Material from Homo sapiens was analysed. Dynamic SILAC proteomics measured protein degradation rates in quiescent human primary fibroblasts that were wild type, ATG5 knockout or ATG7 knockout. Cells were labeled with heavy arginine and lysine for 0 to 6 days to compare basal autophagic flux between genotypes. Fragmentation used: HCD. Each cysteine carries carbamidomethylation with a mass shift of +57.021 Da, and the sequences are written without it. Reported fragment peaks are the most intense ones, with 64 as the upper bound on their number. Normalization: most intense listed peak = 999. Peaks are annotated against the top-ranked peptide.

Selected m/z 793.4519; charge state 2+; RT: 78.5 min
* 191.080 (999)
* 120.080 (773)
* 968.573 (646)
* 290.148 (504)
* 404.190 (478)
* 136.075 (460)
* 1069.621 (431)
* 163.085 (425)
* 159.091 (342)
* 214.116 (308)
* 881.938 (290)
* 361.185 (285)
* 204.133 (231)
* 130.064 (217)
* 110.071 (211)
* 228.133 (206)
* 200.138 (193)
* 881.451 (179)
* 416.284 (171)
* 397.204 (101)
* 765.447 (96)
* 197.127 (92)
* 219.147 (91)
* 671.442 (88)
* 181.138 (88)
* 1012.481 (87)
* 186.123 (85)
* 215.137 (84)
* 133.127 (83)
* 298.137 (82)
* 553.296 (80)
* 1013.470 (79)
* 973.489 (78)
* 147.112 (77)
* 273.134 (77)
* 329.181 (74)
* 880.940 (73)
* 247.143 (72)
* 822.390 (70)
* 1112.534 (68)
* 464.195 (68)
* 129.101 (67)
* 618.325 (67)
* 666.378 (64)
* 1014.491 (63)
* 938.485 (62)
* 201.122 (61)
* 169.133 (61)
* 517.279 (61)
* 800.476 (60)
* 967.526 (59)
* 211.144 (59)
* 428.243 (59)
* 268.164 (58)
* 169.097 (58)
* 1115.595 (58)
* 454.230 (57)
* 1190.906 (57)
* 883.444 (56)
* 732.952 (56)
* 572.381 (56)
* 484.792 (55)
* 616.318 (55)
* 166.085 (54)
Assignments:
147.112	y1 +K
204.133	y2 +G
416.284	y4 +LV
572.381	y6 +GV
671.442	y7 +V
800.476	y8 +E
968.573	y10 +PA
484.792	y10++
1069.621	y11 +T
191.080	b1 +[+43.0058]-F
290.148	b2 +V
404.190	b3 +N
517.279	b4 +I
618.325	b5 +T
129.101	y1-H2O
186.123	y2-H2O
163.085	a1
169.097	PA internal
197.127	IT-H2O internal
200.138	NI-CO internal
214.116	VN internal
215.137	IT internal
228.133	NI internal
298.137	PAE internal
329.181	NIT internal
397.204	PAEV internal
454.230	PAEVG internal
553.296	PAEVGV internal
120.080	imm F
First choice: [+43.0058]-FVNITPAEVGVLVGK (prob. 99%)
Mass error: +1.1 ppm
Intensity explained: 63%
Cleavages seen: 11 of 14
Source protein: Profilin-1 (PFN1, P07737)
Residues: 40-54
Organism: Homo sapiens
Neutral mass: 1584.889 Da
Residues whose order the peaks leave open: P6-A7, G10-V11, L12-V13